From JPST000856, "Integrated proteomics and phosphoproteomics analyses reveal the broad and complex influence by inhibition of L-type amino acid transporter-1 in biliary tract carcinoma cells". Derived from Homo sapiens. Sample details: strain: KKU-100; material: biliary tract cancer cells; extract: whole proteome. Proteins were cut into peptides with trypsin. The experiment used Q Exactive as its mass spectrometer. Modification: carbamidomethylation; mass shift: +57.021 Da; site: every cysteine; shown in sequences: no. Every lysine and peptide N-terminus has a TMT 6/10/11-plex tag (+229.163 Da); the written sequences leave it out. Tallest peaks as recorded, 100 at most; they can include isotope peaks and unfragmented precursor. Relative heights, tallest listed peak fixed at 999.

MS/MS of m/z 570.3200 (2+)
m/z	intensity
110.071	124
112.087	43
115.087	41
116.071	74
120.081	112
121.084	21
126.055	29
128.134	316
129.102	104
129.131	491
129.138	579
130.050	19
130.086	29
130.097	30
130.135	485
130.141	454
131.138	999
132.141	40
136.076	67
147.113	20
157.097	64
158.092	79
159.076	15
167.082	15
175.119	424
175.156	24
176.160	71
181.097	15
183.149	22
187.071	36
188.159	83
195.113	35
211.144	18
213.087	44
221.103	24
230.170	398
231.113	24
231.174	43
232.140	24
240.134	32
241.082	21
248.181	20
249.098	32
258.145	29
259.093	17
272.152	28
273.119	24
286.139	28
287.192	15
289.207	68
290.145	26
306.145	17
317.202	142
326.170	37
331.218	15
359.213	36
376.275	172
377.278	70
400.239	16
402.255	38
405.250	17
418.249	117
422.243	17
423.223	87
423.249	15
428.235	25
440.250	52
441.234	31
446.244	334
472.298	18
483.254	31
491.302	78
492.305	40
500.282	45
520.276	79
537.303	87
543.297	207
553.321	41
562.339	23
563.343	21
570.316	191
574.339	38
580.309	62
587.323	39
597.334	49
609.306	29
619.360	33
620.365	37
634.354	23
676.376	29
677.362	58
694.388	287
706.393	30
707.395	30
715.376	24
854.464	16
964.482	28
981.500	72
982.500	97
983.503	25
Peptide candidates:
1. SEPPPLDR (prob. 90%)
Modified residues: only the fixed ones
Elemental formula: C47[13C]4H83N12[15N]O16
Monoisotopic mass: 1138.6185 Da
Cleavages seen: 6 of 7
Source protein: Large ribosomal subunit protein mL37 (MRPL37, Q9BZE1)
Assignments:
m/z 112.087: R-NH3 immonium
m/z 128.134: reporter ion
m/z 129.131: reporter ion
m/z 129.138: reporter ion
m/z 130.135: reporter ion
m/z 130.141: reporter ion
m/z 131.138: reporter ion
m/z 132.141: reporter ion isotope
m/z 158.092: y1-NH3
m/z 175.119: y1
m/z 230.170: cleaved tag
m/z 231.174: cleaved tag isotope
m/z 273.119: y2-NH3
m/z 289.207: a1
m/z 290.145: y2
m/z 317.202: b1
m/z 326.170: int(PLD)
m/z 405.250: int(PPPL)
m/z 418.249: a2
m/z 423.223: int(PPLD)
m/z 428.235: b2-H2O
m/z 446.244: b2
m/z 483.254: y4-NH3
m/z 500.282: y4
m/z 520.276: int(PPPLD)
m/z 543.297: b3
m/z 570.316: prec^2
m/z 580.309: y5-NH3
m/z 597.334: y5
m/z 676.376: y6-H2O
m/z 677.362: y6-NH3
m/z 694.388: y6